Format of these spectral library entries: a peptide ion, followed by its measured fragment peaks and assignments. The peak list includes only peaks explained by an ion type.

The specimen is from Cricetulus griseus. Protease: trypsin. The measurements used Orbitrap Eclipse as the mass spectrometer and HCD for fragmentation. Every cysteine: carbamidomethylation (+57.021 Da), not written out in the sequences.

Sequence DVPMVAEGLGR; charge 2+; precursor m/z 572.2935
MZ 171.112, I 2, assignment internal VA; MZ 175.119, I 10, assignment y1; MZ 187.107, I 47, assignment a2; MZ 201.105, I 42, assignment internal PM-CO; MZ 215.103, I 5, assignment b2; MZ 229.099, I 53, assignment internal PM; MZ 232.140, I 4, assignment y2; MZ 240.097, I 4, assignment internal AEG-H2O
MZ 258.110, I 3, assignment internal AEG; MZ 312.155, I 6, assignment b3; MZ 328.168, I 19, assignment internal VPM; MZ 402.244, I 17, assignment y4; MZ 443.199, I 4, assignment b4; MZ 465.247, I 100, assignment y9++; MZ 531.287, I 16, assignment y5; MZ 585.294, I 3, assignment y6-NH3
MZ 602.325, I 64, assignment y6; MZ 701.392, I 89, assignment y7; MZ 814.417, I 3, assignment y8-H2O; MZ 832.430, I 38, assignment y8; MZ 929.486, I 54, assignment y9
Probability correct: 99%

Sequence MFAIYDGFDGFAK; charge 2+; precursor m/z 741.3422
MZ 157.133, I 13, assignment internal AI-CO; MZ 185.127, I 5, assignment internal AI; MZ 201.124, I 6, assignment y2-NH3; MZ 218.149, I 9, assignment y2; MZ 219.111, I 8, assignment internal FA; MZ 279.119, I 65, assignment b2; MZ 350.153, I 91, assignment b3; MZ 422.239, I 26, assignment y4
MZ 537.267, I 10, assignment y5; MZ 856.382, I 41, assignment y8; MZ 1001.437, I 6, assignment y9-H2O; MZ 1019.445, I 100, assignment y9; MZ 1132.528, I 36, assignment y10; MZ 1203.561, I 41, assignment y11; MZ 1350.645, I 8, assignment y12
Probability correct: 99%

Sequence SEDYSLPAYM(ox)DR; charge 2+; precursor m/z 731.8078
MZ 173.128, I 8, assignment internal SL-CO; MZ 175.119, I 15, assignment y1; MZ 189.087, I 19, assignment a2; MZ 201.123, I 6, assignment internal SL; MZ 217.081, I 23, assignment b2; MZ 245.076, I 3, assignment internal ED; MZ 251.102, I 10, assignment internal YS; MZ 279.095, I 3, assignment internal DY
MZ 290.146, I 2, assignment y2; MZ 314.097, I 4, assignment b3-H2O; MZ 332.109, I 38, assignment b3; MZ 348.117, I 8, assignment internal DYS-H2O; MZ 366.129, I 5, assignment internal DYS; MZ 384.670, I 4, assignment y6++; MZ 467.174, I 4, assignment a4; MZ 495.168, I 3, assignment b4
MZ 564.189, I 5, assignment b5-H2O; MZ 582.198, I 5, assignment b5; MZ 600.246, I 3, assignment y4; MZ 671.278, I 4, assignment y5; MZ 677.270, I 5, assignment b6-H2O; MZ 704.334, I 48, assignment y6-CH4SO; MZ 751.305, I 2, assignment y6-NH3; MZ 768.332, I 100, assignment y6
MZ 817.424, I 7, assignment y7-CH4SO; MZ 881.417, I 15, assignment y7; MZ 968.448, I 24, assignment y8; MZ 1131.507, I 7, assignment y9; MZ 1182.537, I 6, assignment y10-CH4SO; MZ 1246.540, I 9, assignment y10
Probability correct: 99%

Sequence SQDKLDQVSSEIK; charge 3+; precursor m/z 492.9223
MZ 216.097, I 29, assignment b2; MZ 260.196, I 25, assignment y2; MZ 286.103, I 12, assignment internal SSE-H2O; MZ 304.115, I 13, assignment internal SSE; MZ 344.169, I 11, assignment b6++; MZ 408.197, I 6, assignment b7++; MZ 476.274, I 10, assignment y4; MZ 563.303, I 100, assignment y5
MZ 572.307, I 8, assignment b5; MZ 631.336, I 26, assignment y11++; MZ 662.369, I 28, assignment y6; MZ 686.852, I 18, assignment y12-NH3++; MZ 773.409, I 12, assignment y7-NH3; MZ 815.388, I 21, assignment b7; MZ 905.457, I 18, assignment y8; MZ 1018.542, I 11, assignment y9
Probability correct: 99%